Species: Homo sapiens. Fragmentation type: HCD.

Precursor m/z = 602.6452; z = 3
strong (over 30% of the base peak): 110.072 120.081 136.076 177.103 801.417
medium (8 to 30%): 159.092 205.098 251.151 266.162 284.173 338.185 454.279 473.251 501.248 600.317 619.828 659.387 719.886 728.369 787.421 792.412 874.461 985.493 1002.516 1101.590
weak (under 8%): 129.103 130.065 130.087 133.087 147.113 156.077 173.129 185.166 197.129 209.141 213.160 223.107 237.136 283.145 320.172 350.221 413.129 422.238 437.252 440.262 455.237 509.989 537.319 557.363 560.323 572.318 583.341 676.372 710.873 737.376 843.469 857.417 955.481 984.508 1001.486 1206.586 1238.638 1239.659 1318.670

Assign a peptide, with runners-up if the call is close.
GFYSLHVQSWFGLHK
Confidence: secure

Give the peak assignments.
y1 (147.113); y2 (284.173); y4 (454.279); y6 (787.421); y7 (874.461); y8 (1002.516); y9 (1101.590); y10 (1238.638); y10++ (619.828); y11++ (676.372); y12++ (719.886); y13++ (801.417); b2 (205.098); y1-H2O (129.103); y1-NH3 (130.087); y2-H2O (266.162); y4-NH3 (437.252); y8-H2O (984.508); y8-NH3 (985.493); y12-H2O++ (710.873); y13-H2O++ (792.412); b9-H2O (1001.486); b9-H2O++ (501.248); a2 (177.103); internal HV-CO (209.141); internal HV (237.136); internal LH (251.151); internal SLH-H2O (320.172); internal SLH (338.185); internal LHV (350.221); imm. H (110.072); imm. F (120.081); imm. Y (136.076); imm. W (159.092)

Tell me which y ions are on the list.
y1, y2, y4, y6, y7, y8, y9, y10, y11, y12 and y13.

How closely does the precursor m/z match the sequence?
The expected m/z is 602.6423, making the error +4.9 ppm.